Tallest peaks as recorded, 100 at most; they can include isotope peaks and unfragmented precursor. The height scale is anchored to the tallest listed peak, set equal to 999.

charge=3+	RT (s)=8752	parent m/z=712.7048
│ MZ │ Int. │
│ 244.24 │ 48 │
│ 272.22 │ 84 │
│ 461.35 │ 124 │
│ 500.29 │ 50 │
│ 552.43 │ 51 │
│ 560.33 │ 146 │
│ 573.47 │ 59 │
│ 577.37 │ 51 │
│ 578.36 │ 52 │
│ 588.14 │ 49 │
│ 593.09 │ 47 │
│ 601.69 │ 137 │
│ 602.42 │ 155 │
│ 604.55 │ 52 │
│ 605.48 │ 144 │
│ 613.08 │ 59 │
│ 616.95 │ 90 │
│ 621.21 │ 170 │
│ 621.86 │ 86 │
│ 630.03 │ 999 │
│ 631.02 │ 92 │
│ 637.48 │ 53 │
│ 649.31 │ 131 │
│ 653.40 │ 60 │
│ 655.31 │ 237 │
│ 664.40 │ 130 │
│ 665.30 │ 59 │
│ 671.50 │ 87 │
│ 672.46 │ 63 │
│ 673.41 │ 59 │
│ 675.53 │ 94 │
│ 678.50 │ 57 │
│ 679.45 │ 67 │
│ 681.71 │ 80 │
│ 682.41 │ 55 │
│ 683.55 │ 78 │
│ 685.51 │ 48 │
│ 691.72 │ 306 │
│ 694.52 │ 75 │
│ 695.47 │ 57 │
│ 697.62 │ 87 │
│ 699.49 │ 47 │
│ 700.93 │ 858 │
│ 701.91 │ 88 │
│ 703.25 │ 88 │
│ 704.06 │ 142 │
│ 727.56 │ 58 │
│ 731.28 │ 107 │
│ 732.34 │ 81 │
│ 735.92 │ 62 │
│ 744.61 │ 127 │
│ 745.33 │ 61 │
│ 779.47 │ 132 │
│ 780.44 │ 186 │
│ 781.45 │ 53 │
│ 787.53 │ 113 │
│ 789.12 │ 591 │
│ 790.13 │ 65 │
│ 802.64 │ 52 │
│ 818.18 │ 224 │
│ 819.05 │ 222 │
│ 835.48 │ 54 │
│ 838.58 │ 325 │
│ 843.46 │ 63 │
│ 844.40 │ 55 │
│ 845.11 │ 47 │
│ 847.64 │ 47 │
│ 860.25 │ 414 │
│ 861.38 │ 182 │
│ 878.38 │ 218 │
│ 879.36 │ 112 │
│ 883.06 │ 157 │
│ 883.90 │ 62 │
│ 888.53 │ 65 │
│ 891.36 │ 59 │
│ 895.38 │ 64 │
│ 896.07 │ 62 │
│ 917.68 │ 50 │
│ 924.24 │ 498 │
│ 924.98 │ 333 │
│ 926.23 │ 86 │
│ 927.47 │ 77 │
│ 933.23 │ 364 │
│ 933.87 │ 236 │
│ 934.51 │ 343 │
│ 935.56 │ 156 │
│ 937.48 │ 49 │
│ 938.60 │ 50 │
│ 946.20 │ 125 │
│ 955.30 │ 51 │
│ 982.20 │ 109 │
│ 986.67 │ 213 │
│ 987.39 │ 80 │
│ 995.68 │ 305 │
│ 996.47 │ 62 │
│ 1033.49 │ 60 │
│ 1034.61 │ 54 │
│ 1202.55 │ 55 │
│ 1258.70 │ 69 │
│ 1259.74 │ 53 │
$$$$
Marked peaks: y11++ (630.03); b13++ (789.12); y16++ (933.23); y8 (934.51); b14++ (838.58); b17++ (995.68); y6-H2O (655.31); b7 (878.38); b17-H2O++ (986.67); y8 M+1 (935.56); y5 (560.33); b10++ (601.69); b16++ (946.20); y4 (461.35); y7 (787.53); b7 M+1 (879.36); b6 (731.28); b11++ (675.53); y12++ or a6 (703.25); b2 (272.22); y11 (1258.70); b15++ (895.38); y9 (1033.49); b10 (1202.55); y11 M+1 (1259.74); b9++ (552.43); a2 (244.24)
Suggested sequence: (cam)-TLEDNTFPQVFNIVNTVK
Match confidence: low
Competing matches: none close

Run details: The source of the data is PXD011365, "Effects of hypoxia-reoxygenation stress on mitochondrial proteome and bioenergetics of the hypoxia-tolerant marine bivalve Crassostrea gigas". Species sampled: Magallana gigas. Sample conditions: material: gill mitochondria; extract: phosphoprotein-enriched mitochondrial proteins. Peptides were produced with trypsin as the protease. Fragmentation used: CID. Fragment masses are of low resolution, good to about 0.5 m/z.